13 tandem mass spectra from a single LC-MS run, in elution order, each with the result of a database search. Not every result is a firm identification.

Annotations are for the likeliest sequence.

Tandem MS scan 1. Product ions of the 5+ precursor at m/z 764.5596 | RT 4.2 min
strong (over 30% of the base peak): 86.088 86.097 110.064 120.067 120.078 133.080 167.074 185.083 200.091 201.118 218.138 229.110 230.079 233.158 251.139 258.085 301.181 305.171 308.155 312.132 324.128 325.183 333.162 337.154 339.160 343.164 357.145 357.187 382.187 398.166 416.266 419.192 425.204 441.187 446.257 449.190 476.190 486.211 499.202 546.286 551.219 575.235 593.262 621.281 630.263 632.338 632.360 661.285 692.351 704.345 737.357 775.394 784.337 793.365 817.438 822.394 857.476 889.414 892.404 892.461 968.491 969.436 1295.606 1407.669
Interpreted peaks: none
Leading candidate: unknown

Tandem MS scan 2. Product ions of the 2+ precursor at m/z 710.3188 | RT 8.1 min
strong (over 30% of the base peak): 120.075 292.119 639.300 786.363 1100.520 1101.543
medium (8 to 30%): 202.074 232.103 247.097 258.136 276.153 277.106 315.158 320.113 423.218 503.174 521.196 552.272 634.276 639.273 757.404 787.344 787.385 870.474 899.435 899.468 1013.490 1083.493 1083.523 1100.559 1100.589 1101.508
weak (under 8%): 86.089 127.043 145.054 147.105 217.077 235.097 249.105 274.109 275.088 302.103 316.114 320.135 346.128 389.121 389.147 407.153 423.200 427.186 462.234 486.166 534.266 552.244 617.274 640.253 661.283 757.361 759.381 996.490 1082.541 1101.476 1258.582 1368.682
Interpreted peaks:
ion	m/z
y2	276.153
y3	423.218
y4	552.272
y5	639.300
y6	786.363
y7	899.435
y8	1013.490
y9	1100.520
b3	407.153
b4	521.196
b5	634.276
y9-NH3	1083.493
b3-H2O	389.147
int. FSNL	462.234
Leading candidate: (cam)-DFSNLFSEFEK
Certainty: 0.65
Not ruled out: D(cam)FSNLFSEFEK (prob. 0.10)
The fragments leave the site open.

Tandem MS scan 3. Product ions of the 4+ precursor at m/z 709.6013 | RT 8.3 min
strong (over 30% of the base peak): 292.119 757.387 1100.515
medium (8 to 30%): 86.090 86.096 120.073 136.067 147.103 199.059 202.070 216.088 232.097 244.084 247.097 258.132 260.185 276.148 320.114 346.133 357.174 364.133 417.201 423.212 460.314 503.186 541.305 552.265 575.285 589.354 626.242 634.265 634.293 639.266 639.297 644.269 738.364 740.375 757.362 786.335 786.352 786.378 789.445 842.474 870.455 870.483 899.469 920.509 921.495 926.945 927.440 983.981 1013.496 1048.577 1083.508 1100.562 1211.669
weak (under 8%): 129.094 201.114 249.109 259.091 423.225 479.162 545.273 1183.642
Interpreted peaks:
ion	m/z
y6	738.364
y15++	926.945
b5	541.305
b7	757.387
b8	870.455
b11	1183.642
b17-H2O++	983.981
a8	842.474
L/I immonium	86.096
y15++ isotope	927.440
Leading candidate: VRLGDTDLIAEVEH(cam)DYTIYGEELK
Certainty: 0.25
Not ruled out: VRLGDTDLIAEVE(cam)HDYTIYGEELK (prob. 0.05); VRLGDTDLIAEVEHD(cam)YTIYGEELK (prob. 0.05)
The fragments leave the site open.

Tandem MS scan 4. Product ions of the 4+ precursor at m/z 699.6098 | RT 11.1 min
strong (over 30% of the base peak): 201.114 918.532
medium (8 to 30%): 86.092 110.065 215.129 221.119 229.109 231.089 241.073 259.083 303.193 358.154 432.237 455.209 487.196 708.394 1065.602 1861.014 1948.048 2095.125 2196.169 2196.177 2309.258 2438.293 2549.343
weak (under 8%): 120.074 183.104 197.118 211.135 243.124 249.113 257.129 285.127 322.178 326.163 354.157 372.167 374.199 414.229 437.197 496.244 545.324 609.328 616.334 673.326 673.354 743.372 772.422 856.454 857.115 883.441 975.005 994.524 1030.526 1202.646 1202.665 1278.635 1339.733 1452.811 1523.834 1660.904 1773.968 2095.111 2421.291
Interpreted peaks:
ion	m/z
y4	432.237
y5	545.324
y6	708.394
y8	918.532
y9	1065.602
y10	1202.665
y11	1339.733
y12	1452.811
y13	1523.834
y14	1660.904
y15	1773.968
y16	1861.014
y17	1948.048
y18	2095.111
y19	2196.169
y20	2309.258
y21	2438.293
y22+++	856.454
b4	487.196
y4-H2O	414.229
y21-NH3	2421.291
y22-H2O	2549.343
int. PLYIE	616.334
int. PLYIEG	673.354
Leading candidate: N(deam)LEEITFSSLHALHHFPLYIEGVK
Certainty: 0.65
Not ruled out: NLEEITFSSLHALHHFPLYIEGVK as its M+1 isotope (prob. 0.25)
Deamidation and a 13C precursor both add about 1 Da.
Species: Helicobacter pylori

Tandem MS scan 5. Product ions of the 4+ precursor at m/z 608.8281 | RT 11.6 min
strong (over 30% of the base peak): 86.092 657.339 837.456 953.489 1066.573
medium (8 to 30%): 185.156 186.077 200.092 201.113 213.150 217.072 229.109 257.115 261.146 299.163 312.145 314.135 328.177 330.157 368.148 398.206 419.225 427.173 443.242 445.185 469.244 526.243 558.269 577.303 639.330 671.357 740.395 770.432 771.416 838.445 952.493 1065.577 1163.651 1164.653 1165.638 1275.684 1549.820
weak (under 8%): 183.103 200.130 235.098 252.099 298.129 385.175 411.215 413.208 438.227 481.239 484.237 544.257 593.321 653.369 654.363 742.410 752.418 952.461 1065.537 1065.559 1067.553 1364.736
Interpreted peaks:
ion	m/z
y4	469.244
y6	653.369
y7	740.395
y8	837.456
y8++	419.225
y9	952.493
y10	1065.577
y11	1164.653
b6	657.339
b7	770.432
y12-NH3	1275.684
b6-H2O	639.330
b7-H2O	752.418
int. PSALAH	577.303
y9 isotope	953.489
y10 isotope	1066.573
Leading candidate: IVDLSEIIANAQVIDPSALAHNK as its M+1 isotope
Certainty: 0.50
Not ruled out: IVDLSEIIAN(deam)AQVIDPSALAHNK (prob. 0.30); IVDLSEIIANAQ(deam)VIDPSALAHNK (prob. 0.10)
Species: Helicobacter pylori

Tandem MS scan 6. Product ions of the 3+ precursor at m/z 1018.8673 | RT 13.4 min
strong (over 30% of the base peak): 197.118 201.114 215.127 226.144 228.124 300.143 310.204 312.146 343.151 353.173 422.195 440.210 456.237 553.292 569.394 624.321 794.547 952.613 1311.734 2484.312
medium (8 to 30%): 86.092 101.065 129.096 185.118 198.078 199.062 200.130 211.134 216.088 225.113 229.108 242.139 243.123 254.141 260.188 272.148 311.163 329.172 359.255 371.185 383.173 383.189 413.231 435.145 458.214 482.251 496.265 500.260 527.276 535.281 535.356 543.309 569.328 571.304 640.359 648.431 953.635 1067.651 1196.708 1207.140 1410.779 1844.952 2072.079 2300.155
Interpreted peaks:
ion	m/z
y5	569.394
y7	794.547
y9	952.613
y10	1067.651
y11	1196.708
y12	1311.734
y13	1410.779
y17	1844.952
y19	2072.079
y21	2300.155
y22++	1207.140
y23	2484.312
b5	571.304
b4-H2O	440.210
b5-H2O	553.292
Leading candidate: ELQSLALDINIFGDDVDEDGTPKPIVIK
Certainty: 0.40

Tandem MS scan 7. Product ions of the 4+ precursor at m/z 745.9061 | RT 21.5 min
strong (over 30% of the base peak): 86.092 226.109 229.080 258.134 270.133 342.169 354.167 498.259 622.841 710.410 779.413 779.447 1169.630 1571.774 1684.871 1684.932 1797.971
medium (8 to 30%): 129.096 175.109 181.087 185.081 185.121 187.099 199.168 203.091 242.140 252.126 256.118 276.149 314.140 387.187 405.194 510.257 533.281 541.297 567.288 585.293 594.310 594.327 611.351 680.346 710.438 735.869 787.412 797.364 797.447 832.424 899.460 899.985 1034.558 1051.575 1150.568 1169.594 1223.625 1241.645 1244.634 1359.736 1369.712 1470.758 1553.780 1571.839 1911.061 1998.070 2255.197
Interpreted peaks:
ion	m/z
y3	405.194
y6	832.424
y9	1169.630
y11	1369.712
y12	1470.758
y12++	735.869
y13	1571.774
y14	1684.871
y15	1797.971
y16	1911.061
y17	1998.070
b6	611.351
b7	710.410
b8	797.447
y3-H2O	387.187
y10-NH3	1223.625
y13-H2O	1553.780
y18-NH3++	1034.558
b6-NH3	594.327
b8-H2O	779.447
Leading candidate: IALQNAVSVSSLLLTTEATVHE(cam)IKEEK
Certainty: 0.30
Not ruled out: IALQNAVSVSSLLLTTEATVH(cam)EIKEEK (prob. 0.30); IALQNAVSVSSLLLTTEATVHEIK(cam)EEK (prob. 0.10)
The fragments leave the site open.

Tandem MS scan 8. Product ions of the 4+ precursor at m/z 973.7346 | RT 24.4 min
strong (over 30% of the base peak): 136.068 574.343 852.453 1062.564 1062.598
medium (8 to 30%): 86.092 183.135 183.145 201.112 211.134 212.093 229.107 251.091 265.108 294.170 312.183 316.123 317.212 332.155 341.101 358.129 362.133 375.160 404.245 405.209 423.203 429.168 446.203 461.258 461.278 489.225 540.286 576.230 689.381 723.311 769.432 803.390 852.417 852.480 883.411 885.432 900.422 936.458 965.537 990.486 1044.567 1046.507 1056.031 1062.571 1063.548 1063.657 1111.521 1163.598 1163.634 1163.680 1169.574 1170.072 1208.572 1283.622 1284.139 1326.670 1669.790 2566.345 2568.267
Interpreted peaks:
ion	m/z
y3	317.212
y4	404.245
y5	461.278
y7	689.381
y8	852.453
y9	965.537
y10	1062.571
y11	1163.634
y12	1326.670
b3	375.160
b4	446.203
b14	1669.790
b20++	1169.574
b22++	1283.622
y10-H2O	1044.567
b4-NH3	429.168
b6-NH3	723.311
b18-H2O++	1046.507
int. FFQ	423.203
b20++ isotope	1170.072
Leading candidate: NPYAFFQNHTQAHIEPTILDLDYTPLYDLGSGIK
Certainty: 0.40

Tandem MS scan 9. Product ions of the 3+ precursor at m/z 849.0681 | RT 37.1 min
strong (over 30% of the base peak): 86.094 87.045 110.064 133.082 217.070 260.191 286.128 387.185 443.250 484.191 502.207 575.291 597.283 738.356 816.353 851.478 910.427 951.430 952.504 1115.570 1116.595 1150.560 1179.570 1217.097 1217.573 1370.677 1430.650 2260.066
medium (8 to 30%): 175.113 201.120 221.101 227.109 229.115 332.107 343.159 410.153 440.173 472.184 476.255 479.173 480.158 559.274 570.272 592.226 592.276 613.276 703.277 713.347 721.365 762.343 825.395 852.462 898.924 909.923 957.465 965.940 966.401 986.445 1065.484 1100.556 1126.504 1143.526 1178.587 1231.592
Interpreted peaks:
ion	m/z
y6	738.356
y8	952.504
y9	1115.570
y16++	965.940
y19	2260.066
b4	387.185
b5	502.207
b13	1430.650
b20++	1143.526
b6-H2O	597.283
int. DTD	332.107
int. TDLI	443.250
L/I immonium	86.094
Leading candidate: LGDTDLIAEVEHDYTIYGEELK + a sodium ion in place of a proton (+21.982 Da) (site open)
Certainty: 0.40

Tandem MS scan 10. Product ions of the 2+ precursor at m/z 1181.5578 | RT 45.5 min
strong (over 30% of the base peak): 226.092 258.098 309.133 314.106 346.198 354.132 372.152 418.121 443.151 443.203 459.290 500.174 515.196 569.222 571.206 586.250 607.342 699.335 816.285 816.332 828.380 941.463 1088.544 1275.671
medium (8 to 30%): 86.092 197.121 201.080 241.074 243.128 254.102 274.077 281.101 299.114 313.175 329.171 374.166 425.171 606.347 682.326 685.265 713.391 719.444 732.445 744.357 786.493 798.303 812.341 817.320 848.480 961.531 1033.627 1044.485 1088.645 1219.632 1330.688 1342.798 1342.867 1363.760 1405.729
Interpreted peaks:
ion	m/z
y3	346.198
y4	459.290
y5	606.347
y6	719.444
y7	848.480
y11	1275.671
b4	443.151
b5	500.174
b6	571.206
b7	685.265
b8	816.285
b8-H2O	798.303
Leading candidate: C(pyrocam)VAEGANMPSSNEAIELFLQAK
Certainty: 0.35

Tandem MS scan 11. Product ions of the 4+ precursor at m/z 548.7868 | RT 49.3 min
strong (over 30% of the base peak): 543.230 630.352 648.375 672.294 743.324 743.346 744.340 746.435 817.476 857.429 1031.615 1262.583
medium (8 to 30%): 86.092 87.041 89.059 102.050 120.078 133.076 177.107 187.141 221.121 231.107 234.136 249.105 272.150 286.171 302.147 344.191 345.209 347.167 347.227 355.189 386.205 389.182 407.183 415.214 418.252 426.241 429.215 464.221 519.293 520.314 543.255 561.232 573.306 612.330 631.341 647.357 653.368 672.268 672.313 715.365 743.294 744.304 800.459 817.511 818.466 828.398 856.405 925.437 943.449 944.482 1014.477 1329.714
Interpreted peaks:
ion	m/z
y3	347.227
y6	647.357
y7	746.435
y8	817.476
y10	1031.615
b4	543.255
b5	672.294
b6	743.324
b7	856.405
b8	943.449
b9	1014.477
b11	1262.583
y6-NH3	630.352
y8-NH3	800.459
b8-H2O	925.437
b13-NH3++	715.365
a3	386.205
F immonium	120.078
Leading candidate: (cam)-REAEEAISAFTLAVQTALSK
Certainty: 0.45
Not ruled out: RE(cam)AEEAISAFTLAVQTALSK (prob. 0.10); REAE(cam)EAISAFTLAVQTALSK (prob. 0.10)
The fragments leave the site open.

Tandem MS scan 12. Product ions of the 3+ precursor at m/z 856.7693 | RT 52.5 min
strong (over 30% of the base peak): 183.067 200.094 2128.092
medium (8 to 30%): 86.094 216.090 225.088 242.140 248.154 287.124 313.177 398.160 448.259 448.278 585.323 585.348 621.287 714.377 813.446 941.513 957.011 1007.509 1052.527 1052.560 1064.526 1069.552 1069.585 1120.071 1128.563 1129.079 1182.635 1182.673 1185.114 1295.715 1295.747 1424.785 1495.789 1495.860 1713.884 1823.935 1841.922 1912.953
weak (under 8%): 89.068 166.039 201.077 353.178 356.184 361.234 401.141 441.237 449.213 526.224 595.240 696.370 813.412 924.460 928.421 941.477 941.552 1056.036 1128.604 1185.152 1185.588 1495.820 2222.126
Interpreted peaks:
ion	m/z
y4	448.278
y6	714.377
y7	813.446
y8	941.513
y9	1069.552
y10	1182.635
y11	1295.747
y12	1424.785
y13	1495.820
y15	1713.884
y16	1841.922
y17	1912.953
y17++	957.011
y18++	1007.509
y19	2128.092
y19++	1064.526
y20++	1128.563
y21++	1185.114
b4	441.237
y6-H2O	696.370
y9-NH3	1052.527
y16-H2O	1823.935
y19-NH3++	1056.036
y20-NH3++	1120.071
b9-H2O	924.460
L/I immonium	86.094
Leading candidate: AQLQNTAQSMAELLQQVEHSITK
Certainty: 0.75

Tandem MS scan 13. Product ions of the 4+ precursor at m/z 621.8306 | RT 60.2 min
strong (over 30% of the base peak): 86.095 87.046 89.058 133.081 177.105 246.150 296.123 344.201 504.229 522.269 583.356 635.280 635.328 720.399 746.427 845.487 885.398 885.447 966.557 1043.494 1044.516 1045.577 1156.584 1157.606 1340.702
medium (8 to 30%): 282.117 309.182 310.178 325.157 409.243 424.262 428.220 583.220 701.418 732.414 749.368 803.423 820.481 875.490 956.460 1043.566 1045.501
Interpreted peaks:
ion	m/z
y5	635.280
y8	956.460
y9	1043.494
y10	1156.584
y11++	635.328
y12	1340.702
y13++	720.399
y20++	1157.606
b5	583.356
b6	746.427
b7	845.487
b9	1045.577
L/I immonium	86.095
Leading candidate: GIK(cam)LNYVEAVALISAHIMEEAR
Certainty: 0.40
Not ruled out: (cam)-GIKLNYVEAVALISAHIMEEAR (prob. 0.30)
The fragments leave the site open.

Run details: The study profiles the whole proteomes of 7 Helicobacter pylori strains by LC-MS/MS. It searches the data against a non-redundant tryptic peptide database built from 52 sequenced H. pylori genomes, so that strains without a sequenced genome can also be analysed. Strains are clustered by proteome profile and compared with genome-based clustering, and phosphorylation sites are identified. Sample details: organism: Helicobacter pylori. enzyme=trypsin.